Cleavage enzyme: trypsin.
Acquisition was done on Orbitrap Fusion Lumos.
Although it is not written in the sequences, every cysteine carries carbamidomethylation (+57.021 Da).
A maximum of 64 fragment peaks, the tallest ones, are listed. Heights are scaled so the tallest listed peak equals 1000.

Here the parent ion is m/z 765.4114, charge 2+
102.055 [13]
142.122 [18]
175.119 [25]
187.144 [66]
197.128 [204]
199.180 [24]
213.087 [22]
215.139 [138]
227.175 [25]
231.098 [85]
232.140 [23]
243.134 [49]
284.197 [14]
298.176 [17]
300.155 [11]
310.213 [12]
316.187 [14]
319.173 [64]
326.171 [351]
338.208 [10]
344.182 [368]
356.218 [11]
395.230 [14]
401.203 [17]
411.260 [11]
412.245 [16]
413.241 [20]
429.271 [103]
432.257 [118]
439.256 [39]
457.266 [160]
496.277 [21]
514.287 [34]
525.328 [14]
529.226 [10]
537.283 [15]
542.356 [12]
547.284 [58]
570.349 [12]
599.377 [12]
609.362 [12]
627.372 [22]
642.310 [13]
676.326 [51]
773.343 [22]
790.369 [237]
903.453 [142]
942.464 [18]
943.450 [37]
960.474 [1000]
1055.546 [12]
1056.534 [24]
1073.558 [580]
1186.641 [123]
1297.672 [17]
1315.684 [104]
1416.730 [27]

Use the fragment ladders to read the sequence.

The precursor's neutral mass is 1528.808 Da, given m/z 765.4114 and charge 2+.

Here is the y series, read from the C-terminus and starting from water plus a proton (19.018):
y1 175.119: +156.101 = R
y2 232.140: +57.021 = G
y3 319.173: +87.033 = S
y4 432.257: +113.084 = L/I
y5 547.284: +115.027 = D
y6 676.326: +129.042 = E
y7 790.369: +114.043 = N
y8 903.453: +113.084 = L/I
y9 960.474: +57.021 = G
y10 1073.558: +113.084 = L/I
y11 1186.641: +113.083 = L/I
y12 1315.684: +129.043 = E
y13 1416.730: +101.046 = T
Gap between the last y ion and the whole peptide (MH+): 113.09 = L/I

b-ion series, N-terminus onward, starting at 1.007 (a proton):
b2 215.139: +214.132 = possibly L/I + T (order not shown)
b3 344.182: +129.043 = E
b4 457.266: +113.084 = L/I
b5 570.349: +113.083 = L/I
b6 627.372: +57.023 = G

Assigned peptide ITEIIGLNEDISGR, theoretical mass 1528.810 Da. The masses do not tell L from I, so that choice is not read from the ladders.

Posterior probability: 99%
Annotation:
* 960.47 = y9
* 1073.56 = y10
* 344.18 = b3
* 326.17 = b3-H2O
* 790.37 = y7
* 197.13 = b2-H2O
* 457.27 = b4
* 903.45 = y8
* 215.14 = b2
* 1186.64 = y11
* 432.26 = y4
* 1315.68 = y12
* 429.27 = a4
* 231.10 = internal-TE
* 187.14 = a2
* 319.17 = y3
* 547.28 = y5
* 676.33 = y6
* 243.13 = internal-EI
* 439.26 = b4-H2O
* 943.45 = y9-NH3
* 1416.73 = y13
* 227.18 = internal-II
* 175.12 = y1
* 1056.53 = y10-NH3
* 199.18 = internal-II-CO
* 232.14 = y2
* 773.34 = y7-NH3
* 627.37 = b6
* 213.09 = internal-TE-H2O
* 413.24 = internal-EIIG
* 942.46 = y9-H2O
* 1297.67 = y12-H2O
* 537.28 = y10^2+
* 284.20 = internal-IIG
* 316.19 = a3
* 102.06 = immonium E
* 609.36 = b6-H2O
* 1055.55 = y10-H2O
* 542.36 = a5
* 570.35 = b5
* 599.38 = a6
* 356.22 = internal-EII
* 338.21 = internal-EII-H2O